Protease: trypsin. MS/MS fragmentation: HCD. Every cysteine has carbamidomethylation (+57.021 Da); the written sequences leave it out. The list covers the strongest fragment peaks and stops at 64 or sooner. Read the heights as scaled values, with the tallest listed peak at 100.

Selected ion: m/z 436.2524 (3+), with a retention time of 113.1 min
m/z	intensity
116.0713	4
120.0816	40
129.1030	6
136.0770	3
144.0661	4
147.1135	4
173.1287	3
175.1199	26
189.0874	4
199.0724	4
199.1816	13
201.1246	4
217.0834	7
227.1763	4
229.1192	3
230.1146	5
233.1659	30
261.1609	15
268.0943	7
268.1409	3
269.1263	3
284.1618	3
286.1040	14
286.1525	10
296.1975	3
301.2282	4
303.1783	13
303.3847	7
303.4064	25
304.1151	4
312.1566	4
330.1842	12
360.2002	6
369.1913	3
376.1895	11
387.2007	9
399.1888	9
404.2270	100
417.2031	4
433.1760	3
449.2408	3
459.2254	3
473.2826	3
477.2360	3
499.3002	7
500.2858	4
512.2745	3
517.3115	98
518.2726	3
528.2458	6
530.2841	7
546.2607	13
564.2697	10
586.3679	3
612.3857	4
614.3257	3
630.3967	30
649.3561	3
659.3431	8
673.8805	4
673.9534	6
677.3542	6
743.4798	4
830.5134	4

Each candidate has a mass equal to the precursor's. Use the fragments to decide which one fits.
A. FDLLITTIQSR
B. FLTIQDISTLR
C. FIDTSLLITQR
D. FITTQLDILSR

The peptide is FIDTSLLITQR (C).

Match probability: 99%
Fragment ions: 120.08 [immonium F], 173.13 [internal SL-CO], 175.12 [y1], 189.09 [internal TS], 199.07 [internal DT-H2O], 199.18 [internal LL-CO], 201.12 [internal SL], 217.08 [internal DT], 227.18 [internal LL], 229.12 [internal ID], 230.11 [internal TQ], 233.17 [a2], 261.16 [b2], 286.10 [internal DTS-H2O], 286.15 [y2-NH3], 303.18 [y2], 304.12 [internal DTS], 376.19 [b3], 387.20 [y3-NH3], 404.23 [y3], 417.20 [internal IDTS], 449.24 [a4], 459.23 [b4-H2O], 477.24 [b4], 499.30 [y4-H2O], 500.29 [y4-NH3], 517.31 [y4], 546.26 [b5-H2O], 564.27 [b5], 612.39 [y5-H2O], 630.40 [y5], 649.36 [a6], 659.34 [b6-H2O], 677.35 [b6], 743.48 [y6], 830.51 [y7]